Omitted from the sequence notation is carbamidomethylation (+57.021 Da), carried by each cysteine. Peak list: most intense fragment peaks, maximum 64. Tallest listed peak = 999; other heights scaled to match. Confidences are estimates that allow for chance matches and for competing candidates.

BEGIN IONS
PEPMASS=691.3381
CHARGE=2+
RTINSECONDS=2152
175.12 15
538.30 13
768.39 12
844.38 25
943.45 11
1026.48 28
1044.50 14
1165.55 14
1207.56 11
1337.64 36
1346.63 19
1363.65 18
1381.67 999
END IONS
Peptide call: AQREETEVTYR
Probability: 90%
Modified residues: none | Molecular formula: C57H92N18O22 | Monoisotopic mass: 1380.6634 Da | Matched intensity: 94% | Bond coverage: 6 of 10 | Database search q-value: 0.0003
Annotated peaks:
y1: 175.12
y4: 538.30
y6: 768.39
y8: 1026.48
b7: 844.38
b8: 943.45
b9: 1044.50
b10: 1207.56
y9-NH3: 1165.55
parent: 1381.67

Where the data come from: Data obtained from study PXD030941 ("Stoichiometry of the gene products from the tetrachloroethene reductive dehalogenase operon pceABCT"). Proteins were cut into peptides with trypsin. Recorded on Orbitrap Exploris 480.